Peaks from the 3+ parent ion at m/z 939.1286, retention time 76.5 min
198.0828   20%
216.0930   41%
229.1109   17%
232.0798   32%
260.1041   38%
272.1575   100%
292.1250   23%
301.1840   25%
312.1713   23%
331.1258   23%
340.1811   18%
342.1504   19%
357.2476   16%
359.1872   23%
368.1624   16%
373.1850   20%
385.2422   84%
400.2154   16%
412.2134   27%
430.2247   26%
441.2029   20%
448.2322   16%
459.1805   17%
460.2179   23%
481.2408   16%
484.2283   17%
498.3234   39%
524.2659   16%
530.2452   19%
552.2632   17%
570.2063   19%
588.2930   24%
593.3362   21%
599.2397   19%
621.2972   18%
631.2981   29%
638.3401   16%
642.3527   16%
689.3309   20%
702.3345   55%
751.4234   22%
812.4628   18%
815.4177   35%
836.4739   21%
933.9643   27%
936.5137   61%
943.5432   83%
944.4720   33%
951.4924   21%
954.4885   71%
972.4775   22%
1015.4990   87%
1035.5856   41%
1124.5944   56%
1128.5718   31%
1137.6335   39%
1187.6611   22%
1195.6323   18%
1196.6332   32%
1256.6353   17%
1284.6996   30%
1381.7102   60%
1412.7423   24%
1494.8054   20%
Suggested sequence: ASGLTSATM(ox)LGFSGVYQLAELATM(ox)AHR [probable]
Modifications: oxidation on M9 and oxidation on M24; Error: -1.4 ppm; From protein: Internal virion protein (gp37, A9J7C5); Location: 972-998; Taxon: Pseudomonas phage; Measured neutral mass: 2814.364 Da; Order not fixed by the main ion series: A1-T5, S6-A7, T8-L10, G11-Y16, M24-R27
Peaks accounted for: {"530.2452": "y(4)", "631.2981": "y(5)", "702.3345": "y(6)", "815.4177": "y(7)", "944.4720": "y(8)", "1015.4990": "y(9)", "1128.5718": "y(10)", "1256.6353": "y(11)", "933.9643": "y(17)++", "430.2247": "b(5)", "588.2930": "b(7)", "638.3401": "y(6)-CH4SO", "751.4234": "y(7)-CH4SO", "951.4924": "y(9)-CH4SO", "412.2134": "b(5)-H2O", "272.1575": "internal-GLT"}

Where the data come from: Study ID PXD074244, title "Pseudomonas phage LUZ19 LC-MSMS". Species: Pseudomonas phage LUZ19. SDT buffer lysis (SDS, DTT, 95°C), FASP trypsin digestion; nanoLC on Acclaim PepMap C18 (100 min gradient) with Impact II QTOF, CaptiveSpray nanoBooster, data-dependent CID MS/MS. The proteins were cleaved with trypsin. Spectra from impact II.